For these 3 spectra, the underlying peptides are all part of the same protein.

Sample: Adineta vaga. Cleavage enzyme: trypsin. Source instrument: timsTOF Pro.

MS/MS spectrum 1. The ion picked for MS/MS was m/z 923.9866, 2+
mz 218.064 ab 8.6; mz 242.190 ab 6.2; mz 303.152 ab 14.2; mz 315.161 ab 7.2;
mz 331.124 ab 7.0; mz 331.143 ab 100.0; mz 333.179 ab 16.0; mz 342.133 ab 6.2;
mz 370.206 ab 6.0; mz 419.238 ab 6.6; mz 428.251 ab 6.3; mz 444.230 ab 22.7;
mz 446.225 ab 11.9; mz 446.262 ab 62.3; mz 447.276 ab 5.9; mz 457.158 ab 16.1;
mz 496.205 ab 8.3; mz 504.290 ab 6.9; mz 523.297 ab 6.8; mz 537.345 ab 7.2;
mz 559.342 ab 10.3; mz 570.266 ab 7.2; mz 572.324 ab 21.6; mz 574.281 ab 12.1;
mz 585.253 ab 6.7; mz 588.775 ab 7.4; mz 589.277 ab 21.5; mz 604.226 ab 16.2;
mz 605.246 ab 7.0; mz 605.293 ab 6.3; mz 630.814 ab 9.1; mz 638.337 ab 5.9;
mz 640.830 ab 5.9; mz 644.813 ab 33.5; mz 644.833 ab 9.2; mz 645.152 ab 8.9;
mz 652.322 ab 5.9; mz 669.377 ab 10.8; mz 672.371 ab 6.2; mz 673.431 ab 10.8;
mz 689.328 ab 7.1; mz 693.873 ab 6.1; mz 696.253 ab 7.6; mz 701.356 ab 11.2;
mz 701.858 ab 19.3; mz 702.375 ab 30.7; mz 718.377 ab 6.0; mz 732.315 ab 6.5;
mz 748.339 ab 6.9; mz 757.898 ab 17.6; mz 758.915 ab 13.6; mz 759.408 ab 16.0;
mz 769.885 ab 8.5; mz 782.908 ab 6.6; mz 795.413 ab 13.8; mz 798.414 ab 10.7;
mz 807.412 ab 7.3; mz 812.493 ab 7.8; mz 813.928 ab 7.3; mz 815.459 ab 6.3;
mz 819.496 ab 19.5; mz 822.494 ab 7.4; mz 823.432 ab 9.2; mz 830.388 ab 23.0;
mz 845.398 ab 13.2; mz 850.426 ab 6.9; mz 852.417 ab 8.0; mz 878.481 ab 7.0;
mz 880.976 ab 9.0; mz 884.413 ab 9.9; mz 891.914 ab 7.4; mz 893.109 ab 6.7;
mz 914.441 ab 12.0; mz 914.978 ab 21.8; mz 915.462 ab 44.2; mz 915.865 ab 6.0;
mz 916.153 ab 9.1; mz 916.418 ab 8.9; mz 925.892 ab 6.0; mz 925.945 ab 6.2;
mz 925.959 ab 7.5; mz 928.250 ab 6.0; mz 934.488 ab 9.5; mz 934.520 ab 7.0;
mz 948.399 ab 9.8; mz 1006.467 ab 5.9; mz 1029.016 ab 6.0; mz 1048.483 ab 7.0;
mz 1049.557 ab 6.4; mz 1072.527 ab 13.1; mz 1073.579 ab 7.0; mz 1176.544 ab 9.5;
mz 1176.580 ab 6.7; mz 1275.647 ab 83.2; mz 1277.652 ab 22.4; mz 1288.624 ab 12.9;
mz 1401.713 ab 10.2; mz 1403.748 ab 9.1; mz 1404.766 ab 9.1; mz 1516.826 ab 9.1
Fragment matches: 333.179 -> y3 | 446.262 -> y4 | 559.342 -> y5 | 819.496 -> y7 | 934.520 -> y8 | 1049.557 -> y9 | 1275.647 -> y11 | 638.337 -> y11^2 | 1403.748 -> y12 | 702.375 -> y12^2 | 1516.826 -> y13 | 758.915 -> y13^2 | 815.459 -> y14^2 | 218.064 -> b2 | 331.143 -> b3 | 444.230 -> b4 | 572.324 -> b5 | 669.377 -> b6 | 798.414 -> b7 | 1288.624 -> b11 | 644.813 -> b11^2 | 1401.713 -> b12 | 701.356 -> b12^2 | 757.898 -> b13^2 | 315.161 -> y3-H2O | 428.251 -> y4-H2O | 693.873 -> y12-NH3^2 | 303.152 -> a3 | 914.978 -> parent-H2O^2 | 915.462 -> parent-NH3^2 | 457.158 -> internal PEDD | 604.226 -> internal PEDDF
Best candidate: C[Carbamidomethyl]GIIKPEDDFLILEGK (0.99)

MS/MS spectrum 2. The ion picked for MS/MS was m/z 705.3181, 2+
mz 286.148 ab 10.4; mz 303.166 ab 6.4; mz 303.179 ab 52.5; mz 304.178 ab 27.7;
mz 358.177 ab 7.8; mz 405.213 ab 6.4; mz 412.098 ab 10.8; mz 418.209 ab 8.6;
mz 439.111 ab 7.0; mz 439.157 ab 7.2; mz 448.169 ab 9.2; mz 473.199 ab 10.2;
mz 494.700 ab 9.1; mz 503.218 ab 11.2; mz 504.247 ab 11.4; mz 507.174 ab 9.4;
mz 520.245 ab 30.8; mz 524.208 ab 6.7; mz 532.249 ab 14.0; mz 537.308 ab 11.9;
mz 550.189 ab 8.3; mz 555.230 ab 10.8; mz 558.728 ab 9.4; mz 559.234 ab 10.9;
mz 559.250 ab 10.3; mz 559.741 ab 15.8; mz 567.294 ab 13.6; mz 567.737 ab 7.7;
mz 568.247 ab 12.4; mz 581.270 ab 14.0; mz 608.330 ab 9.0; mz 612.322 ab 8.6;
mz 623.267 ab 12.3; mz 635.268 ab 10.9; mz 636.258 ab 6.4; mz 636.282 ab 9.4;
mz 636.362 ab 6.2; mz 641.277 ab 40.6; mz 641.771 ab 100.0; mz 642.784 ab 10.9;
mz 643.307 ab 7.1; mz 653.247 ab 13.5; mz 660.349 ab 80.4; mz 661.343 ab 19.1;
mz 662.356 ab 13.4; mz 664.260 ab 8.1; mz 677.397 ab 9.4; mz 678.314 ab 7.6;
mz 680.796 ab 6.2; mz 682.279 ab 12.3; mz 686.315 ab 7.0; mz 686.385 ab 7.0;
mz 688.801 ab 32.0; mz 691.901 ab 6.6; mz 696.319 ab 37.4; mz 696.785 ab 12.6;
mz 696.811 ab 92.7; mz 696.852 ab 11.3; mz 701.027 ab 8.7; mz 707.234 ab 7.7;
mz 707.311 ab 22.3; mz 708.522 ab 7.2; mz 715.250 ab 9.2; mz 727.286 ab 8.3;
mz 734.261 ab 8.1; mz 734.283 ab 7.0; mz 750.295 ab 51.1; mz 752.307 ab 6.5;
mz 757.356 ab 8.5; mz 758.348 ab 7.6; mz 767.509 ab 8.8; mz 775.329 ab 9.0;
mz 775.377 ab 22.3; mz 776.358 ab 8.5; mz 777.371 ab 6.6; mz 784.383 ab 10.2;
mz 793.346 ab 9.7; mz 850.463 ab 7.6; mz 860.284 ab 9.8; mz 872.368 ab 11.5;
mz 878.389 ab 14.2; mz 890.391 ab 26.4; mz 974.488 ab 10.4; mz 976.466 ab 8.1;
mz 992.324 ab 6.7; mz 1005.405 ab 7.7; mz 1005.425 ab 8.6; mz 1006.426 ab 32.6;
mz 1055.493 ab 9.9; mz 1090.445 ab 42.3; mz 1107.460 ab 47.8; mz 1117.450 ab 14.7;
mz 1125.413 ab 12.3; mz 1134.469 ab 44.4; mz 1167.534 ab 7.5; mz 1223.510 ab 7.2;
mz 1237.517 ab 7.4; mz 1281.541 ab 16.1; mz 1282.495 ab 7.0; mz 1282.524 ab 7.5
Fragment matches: 303.179 -> y2 | 418.209 -> y3 | 532.249 -> y4 | 660.349 -> y5 | 775.377 -> y6 | 890.391 -> y7 | 1005.425 -> y8 | 503.218 -> y8^2 | 1134.469 -> y9 | 567.737 -> y9^2 | 1281.541 -> y10 | 641.277 -> y10^2 | 405.213 -> b3 | 520.245 -> b4 | 635.268 -> b5 | 750.295 -> b6 | 878.389 -> b7 | 1107.460 -> b9 | 286.148 -> y2-NH3 | 643.307 -> y5-NH3 | 757.356 -> y6-H2O | 758.348 -> y6-NH3 | 494.700 -> y8-NH3^2 | 1117.450 -> y9-NH3 | 558.728 -> y9-H2O^2 | 1090.445 -> b9-NH3 | 696.319 -> parent-H2O^2 | 696.811 -> parent-NH3^2 | 473.199 -> internal DDKN | 507.174 -> internal FEDD | 559.234 -> y9-H2O^2 isotope
Best candidate: KFEDDDKNDQR (0.99)

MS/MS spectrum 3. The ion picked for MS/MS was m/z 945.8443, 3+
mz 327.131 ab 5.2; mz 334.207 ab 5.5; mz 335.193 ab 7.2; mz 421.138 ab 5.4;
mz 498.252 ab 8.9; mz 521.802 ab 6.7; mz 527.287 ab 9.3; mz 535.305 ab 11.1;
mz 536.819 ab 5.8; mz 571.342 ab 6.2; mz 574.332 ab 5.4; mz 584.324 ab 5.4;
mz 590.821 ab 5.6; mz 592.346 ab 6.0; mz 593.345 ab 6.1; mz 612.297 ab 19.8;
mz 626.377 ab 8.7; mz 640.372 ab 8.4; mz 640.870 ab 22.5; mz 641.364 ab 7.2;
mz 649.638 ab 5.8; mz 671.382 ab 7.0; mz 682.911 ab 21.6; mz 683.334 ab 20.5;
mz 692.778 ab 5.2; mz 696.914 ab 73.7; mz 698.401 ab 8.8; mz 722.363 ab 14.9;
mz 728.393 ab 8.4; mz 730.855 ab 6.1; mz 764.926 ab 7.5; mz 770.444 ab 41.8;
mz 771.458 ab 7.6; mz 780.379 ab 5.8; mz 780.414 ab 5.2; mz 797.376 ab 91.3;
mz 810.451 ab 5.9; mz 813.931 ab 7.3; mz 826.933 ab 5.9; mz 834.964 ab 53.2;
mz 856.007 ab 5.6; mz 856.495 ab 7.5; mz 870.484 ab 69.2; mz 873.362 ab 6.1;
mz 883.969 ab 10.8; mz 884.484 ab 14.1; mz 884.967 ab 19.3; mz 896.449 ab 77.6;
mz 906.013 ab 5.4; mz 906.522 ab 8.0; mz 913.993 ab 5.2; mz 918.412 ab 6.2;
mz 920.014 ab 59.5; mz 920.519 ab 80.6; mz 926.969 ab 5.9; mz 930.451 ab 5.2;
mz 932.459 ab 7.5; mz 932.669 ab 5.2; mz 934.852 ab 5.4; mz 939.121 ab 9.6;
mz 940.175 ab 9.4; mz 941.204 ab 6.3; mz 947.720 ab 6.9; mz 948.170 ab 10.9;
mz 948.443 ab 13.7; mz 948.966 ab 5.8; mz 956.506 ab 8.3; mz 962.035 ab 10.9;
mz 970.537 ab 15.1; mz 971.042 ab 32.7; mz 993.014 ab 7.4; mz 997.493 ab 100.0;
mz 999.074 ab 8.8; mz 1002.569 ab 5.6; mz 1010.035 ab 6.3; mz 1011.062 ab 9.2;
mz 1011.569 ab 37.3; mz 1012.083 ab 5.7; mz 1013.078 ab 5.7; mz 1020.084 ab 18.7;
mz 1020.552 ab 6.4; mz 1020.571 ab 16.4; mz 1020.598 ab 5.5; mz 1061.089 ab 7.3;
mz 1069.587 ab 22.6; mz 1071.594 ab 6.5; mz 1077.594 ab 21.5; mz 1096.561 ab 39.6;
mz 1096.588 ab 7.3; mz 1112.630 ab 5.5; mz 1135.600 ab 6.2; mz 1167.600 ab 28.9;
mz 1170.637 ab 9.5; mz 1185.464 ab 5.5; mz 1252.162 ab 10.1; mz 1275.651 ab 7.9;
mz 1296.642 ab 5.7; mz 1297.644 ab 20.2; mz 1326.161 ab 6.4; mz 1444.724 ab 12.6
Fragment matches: 335.193 -> y3 | 498.252 -> y4 | 612.297 -> y5 | 683.334 -> y6 | 797.376 -> y7 | 896.449 -> y8 | 997.493 -> y9 | 1096.561 -> y10 | 1167.600 -> y11 | 1296.642 -> y12 | 722.363 -> y13^2 | 883.969 -> y16^2 | 728.393 -> b6 | 956.506 -> b8 | 1069.587 -> b9 | 535.305 -> b9^2 | 640.372 -> b11^2 | 696.914 -> b12^2 | 770.444 -> b13^2 | 834.964 -> b14^2 | 870.484 -> b15^2 | 920.014 -> b16^2 | 970.537 -> b17^2 | 1020.084 -> b18^2 | 1112.630 -> b20^2 | 826.933 -> y15-NH3^2 | 962.035 -> b17-NH3^2 | 1011.062 -> b18-H2O^2 | 1011.569 -> b18-NH3^2 | 940.175 -> parent-NH3^3 | 920.519 -> b16^2 isotope | 971.042 -> b17^2 isotope
Best candidate: KDEINKDLLPLLFEAVTVNANYTSK (0.99)

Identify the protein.
Calcium-transporting ATPase (B3G3X4).

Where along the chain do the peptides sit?
KDEINKDLLPLLFEAVTVNANYTSK (738-762), CGIIKPEDDFLILEGK (954-969), KFEDDDKNDQR (1324-1334).

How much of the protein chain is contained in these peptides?
Covered residues: 52/1438 (4%).